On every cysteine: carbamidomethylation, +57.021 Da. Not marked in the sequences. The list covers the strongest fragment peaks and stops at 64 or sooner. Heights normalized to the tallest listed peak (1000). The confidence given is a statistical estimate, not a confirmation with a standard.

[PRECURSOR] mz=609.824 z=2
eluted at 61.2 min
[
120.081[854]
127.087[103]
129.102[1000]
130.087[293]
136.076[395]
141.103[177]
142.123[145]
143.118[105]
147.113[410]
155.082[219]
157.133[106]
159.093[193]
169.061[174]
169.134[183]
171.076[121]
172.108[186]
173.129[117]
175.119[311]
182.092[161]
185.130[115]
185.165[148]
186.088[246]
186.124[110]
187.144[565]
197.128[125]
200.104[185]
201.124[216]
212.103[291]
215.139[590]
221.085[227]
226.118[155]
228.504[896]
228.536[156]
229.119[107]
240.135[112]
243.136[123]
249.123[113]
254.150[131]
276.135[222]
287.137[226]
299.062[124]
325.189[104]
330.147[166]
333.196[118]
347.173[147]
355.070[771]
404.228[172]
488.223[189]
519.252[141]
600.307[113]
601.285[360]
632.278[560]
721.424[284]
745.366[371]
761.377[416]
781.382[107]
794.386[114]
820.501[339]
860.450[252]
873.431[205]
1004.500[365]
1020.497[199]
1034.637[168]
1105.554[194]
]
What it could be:
* LTGSVLEDAWK - near certain
Modified residues: none
Monoisotopic mass: 1217.6292 Da
Matched intensity: 30%
Bond coverage: 8 of 10
Protein: Polyadenylate-binding protein-interacting protein 1 (PAIP1, Q9H074)
Location: 325-335
Observed mass: 1217.633 Da
Residues whose order the peaks leave open: G3-S4, L6-E7
Annotation: 129.102: y1-H2O | 130.087: y1-NH3 | 147.113: y1 | 159.093: immonium W | 187.144: a2 | 197.128: b2-H2O | 215.139: b2 | 254.150: b3-H2O | 333.196: y2 | 404.228: y3 | 519.252: y4 | 761.377: y6 | 860.450: y7 | 1004.500: y9 | 1105.554: y10

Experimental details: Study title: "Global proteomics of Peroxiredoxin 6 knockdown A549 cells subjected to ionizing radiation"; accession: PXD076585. The sample analysed here came from Homo sapiens. Sample conditions: strain: A549; material: cells. Proteins were proteolysed with trypsin. Instrument and fragmentation method: Orbitrap Exploris 480, HCD.